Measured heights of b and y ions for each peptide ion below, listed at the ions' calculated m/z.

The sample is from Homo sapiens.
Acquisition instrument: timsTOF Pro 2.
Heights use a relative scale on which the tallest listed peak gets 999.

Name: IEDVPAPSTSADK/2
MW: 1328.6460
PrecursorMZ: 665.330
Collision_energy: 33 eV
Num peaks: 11
243.134 279 b2
358.161 421 b3
457.229 473 b4
554.282 190 b5
625.319 261 b6
705.341 230 y7
776.378 178 y8
809.404 136 b8
873.431 999 y9
972.500 118 y10
1087.527 105 y11

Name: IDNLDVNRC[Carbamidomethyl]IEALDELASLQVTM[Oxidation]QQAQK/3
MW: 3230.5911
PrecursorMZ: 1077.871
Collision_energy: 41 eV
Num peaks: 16
346.208 999 y3
474.267 526 y4
602.326 450 y5
749.361 339 y6
850.409 181 y7
885.920 514 b15++
942.462 538 b16++
949.477 374 y8
977.981 532 b17++
1010.007 538 y18++
1077.536 251 y9
1191.602 391 b21++
1277.652 391 y11
1315.644 672 b23++
1348.689 339 y12
1443.702 748 b25++

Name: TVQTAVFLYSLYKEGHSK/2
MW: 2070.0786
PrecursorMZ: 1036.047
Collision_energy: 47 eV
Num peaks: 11
329.182 543 b3
501.267 999 b5
600.335 496 b6
685.363 767 y6
747.404 895 b7
848.426 176 y7
961.510 480 y8
1023.551 248 b9
1048.542 775 y9
1211.605 855 y10
1471.758 591 y12

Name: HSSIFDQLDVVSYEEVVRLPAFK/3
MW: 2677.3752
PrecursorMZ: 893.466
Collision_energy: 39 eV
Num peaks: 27
225.098 522 b2
312.130 751 b3
365.218 533 y3
425.214 624 b4
462.271 289 y4
572.283 740 b5
575.355 238 y5
621.312 999 b11++
664.828 345 b12++
731.456 603 y6
815.368 396 b7
818.459 441 y14++
974.470 538 b17++
996.544 325 y17++
1043.479 406 b9
1052.521 335 b18++
1054.057 193 y18++
1058.636 365 y9
1109.063 365 b19++
1127.591 649 y19++
1142.548 177 b10
1157.589 61 b20++
1184.133 203 y20++
1187.678 208 y10
1193.108 345 b21++
1227.649 401 y21++
1271.165 451 y22++

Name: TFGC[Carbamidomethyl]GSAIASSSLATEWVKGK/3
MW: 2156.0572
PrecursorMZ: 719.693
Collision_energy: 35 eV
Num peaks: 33
249.123 270 b2
306.145 341 b3
332.229 395 y3
424.237 799 y7++
431.298 383 y4
466.175 383 b4
516.298 541 y9++
523.197 362 b5
610.229 429 b6
617.377 395 y5
646.846 529 y12++
681.266 520 b7
682.364 475 y13++
738.906 907 y14++
746.420 112 y6
774.425 475 y15++
794.350 221 b8
817.941 333 y16++
846.452 520 y17++
847.467 629 y7
865.387 570 b9
918.504 699 y8
926.467 591 y18++
952.419 408 b10
954.978 999 y19++
1028.512 229 y20++
1031.588 46 y9
1118.620 354 y10
1126.483 183 b12
1205.652 391 y11
1239.567 142 b13
1292.684 221 y12
1363.722 237 y13

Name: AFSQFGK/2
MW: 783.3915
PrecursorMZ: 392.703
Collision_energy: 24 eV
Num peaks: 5
219.113 483 b2
351.203 390 y3
479.261 665 y4
566.293 999 y5
713.362 284 y6

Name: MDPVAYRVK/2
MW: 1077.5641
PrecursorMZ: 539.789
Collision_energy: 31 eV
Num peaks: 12
247.075 153 b2
344.127 83 b3
402.282 63 y3
443.196 103 b4
514.233 113 b5
565.346 262 y4
636.383 999 y5
735.451 437 y6
832.504 719 y7
833.397 87 b7
932.466 97 b8
947.531 230 y8

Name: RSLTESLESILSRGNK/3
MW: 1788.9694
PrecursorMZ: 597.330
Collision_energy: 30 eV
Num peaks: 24
357.224 999 b3
394.219 693 b7++
437.759 743 y8++
458.740 664 b8++
474.278 301 y4
502.256 596 b9++
561.310 704 y5
587.315 307 b5
602.338 403 y11++
666.859 789 y12++
674.347 500 b6
674.394 738 y6
736.907 556 b13++
765.418 670 b14++
787.431 284 b7
787.478 335 y7
817.441 783 y15++
822.439 375 b15++
874.510 358 y8
916.473 397 b8
1003.505 278 b9
1003.553 267 y9
1116.589 340 b10
1116.637 329 y10

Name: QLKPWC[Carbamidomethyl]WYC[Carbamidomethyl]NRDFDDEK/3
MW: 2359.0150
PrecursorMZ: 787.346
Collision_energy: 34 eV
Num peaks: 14
276.155 643 y2
391.182 329 y3
467.298 390 b4
506.209 753 y4
653.278 732 y5
681.275 999 y10++
854.380 500 b12++
927.914 356 b13++
947.370 554 y13++
995.896 869 y14++
999.487 68 b7
1042.941 575 b15++
1059.943 773 y15++
1107.462 404 b16++